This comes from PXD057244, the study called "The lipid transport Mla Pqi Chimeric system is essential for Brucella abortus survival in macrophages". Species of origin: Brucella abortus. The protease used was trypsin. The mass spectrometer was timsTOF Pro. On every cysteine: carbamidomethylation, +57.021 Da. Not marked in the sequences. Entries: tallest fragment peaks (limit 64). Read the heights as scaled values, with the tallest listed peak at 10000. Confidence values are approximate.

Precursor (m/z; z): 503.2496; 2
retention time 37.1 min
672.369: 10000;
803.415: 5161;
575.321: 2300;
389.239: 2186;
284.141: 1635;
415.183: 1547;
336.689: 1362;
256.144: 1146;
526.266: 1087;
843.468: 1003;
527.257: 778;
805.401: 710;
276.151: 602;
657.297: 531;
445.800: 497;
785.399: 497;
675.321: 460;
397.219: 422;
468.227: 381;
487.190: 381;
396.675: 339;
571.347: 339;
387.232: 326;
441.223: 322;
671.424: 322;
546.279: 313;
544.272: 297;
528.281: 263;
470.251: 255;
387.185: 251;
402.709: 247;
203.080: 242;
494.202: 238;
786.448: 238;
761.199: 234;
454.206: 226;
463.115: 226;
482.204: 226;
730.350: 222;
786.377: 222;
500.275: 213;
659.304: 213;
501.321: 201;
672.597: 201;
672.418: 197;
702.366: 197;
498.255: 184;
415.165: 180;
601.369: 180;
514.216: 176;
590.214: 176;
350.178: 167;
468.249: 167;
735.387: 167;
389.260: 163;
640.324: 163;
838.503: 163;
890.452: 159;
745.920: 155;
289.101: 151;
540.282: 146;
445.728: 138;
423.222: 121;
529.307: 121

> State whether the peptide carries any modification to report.
No, none.

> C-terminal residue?
K = lysine.

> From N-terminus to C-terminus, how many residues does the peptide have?
8 amino acid residues.

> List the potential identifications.
AMMPWIEK (very strong, 99%)

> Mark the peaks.
y5 672.369 | y6 803.415 | y4 575.321 | y3 389.239 | int(PW) 284.141 | int(MPW) 415.183 | y5^2 336.689 | int(PW-CO) 256.144 | int(PWIE) 526.266 | y2 276.151 | y6-H2O 785.399 | b6 730.350 | y6-NH3 786.377

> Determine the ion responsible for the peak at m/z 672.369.
The peak at m/z 672.369 is the ion y5, which here means the last 5 residues (PWIEK), charge 1+.

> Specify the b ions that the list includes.
b6.

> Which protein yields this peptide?
Ketol-acid reductoisomerase (NADP(+)) (ilvC, Q57CC7), residues 323 to 330.